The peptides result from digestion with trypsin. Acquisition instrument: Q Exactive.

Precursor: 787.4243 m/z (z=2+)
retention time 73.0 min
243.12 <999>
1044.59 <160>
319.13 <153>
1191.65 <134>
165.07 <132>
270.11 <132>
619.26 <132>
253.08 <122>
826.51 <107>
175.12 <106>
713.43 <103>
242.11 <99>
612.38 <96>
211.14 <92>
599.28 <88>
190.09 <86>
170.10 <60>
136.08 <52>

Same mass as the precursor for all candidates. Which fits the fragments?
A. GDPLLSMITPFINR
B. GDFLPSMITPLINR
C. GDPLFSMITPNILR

Choice C (GDPLFSMITPNILR). Match counts for b and y ions: 3 for A, 5 for B and 7 for C.

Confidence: 99%
Interpreted peaks: 175.12 is y1 +R | 612.38 is y5 | 713.43 is y6 +T | 826.51 is y7 +I | 1044.59 is y9 +SM | 1191.65 is y10 +F | 270.11 is b3 +GDP | 599.28 is b6-H2O | 242.11 is a3